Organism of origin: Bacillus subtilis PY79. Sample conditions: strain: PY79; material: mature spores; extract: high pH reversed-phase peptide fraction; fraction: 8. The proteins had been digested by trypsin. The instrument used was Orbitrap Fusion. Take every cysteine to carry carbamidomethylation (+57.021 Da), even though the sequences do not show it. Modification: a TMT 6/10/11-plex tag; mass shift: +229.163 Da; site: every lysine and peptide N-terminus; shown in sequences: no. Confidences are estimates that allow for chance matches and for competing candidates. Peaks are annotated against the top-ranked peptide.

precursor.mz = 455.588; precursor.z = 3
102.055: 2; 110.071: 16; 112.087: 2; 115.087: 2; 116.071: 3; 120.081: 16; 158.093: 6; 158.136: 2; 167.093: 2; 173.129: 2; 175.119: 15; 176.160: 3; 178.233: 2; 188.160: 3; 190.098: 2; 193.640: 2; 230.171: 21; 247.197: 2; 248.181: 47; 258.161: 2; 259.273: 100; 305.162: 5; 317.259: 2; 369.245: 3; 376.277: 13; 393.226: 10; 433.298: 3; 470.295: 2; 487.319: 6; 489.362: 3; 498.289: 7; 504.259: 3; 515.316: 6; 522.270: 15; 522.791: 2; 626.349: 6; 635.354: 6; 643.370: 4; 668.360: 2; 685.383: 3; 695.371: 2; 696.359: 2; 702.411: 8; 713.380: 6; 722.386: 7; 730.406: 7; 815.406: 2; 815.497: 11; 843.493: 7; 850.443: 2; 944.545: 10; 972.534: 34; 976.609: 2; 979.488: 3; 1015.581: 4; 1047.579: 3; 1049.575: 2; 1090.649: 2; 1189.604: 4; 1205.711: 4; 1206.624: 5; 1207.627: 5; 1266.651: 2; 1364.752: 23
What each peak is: 102.055 immonium E; 112.087 immonium R-NH3; 120.081 immonium F; 158.093 y1-NH3+; 175.119 y1+; 193.640 b1++; 230.171 cleaved tag; 258.161 b2++; 305.162 y2-NH3+; 393.226 y3+; 487.319 a2+; 498.289 b2-NH3+; 504.259 y4-H2O+; 515.316 b2+; 522.270 y4+; 626.349 b3-NH3+; 635.354 y5+; 643.370 b3+; 702.411 a4+; 713.380 b4-NH3+; 722.386 y6+; 730.406 b4+; 815.497 a5+; 843.493 b5+; 850.443 y7+; 944.545 a6+; 972.534 b6+; 979.488 y8+; 1364.752 parent+
Putative peptide: REQSIEAFR - secure, 99%
Theoretical neutral mass: 1363.7411 Da
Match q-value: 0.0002
Protein's organism: Bacillus subtilis
Observed mass: 1363.742 Da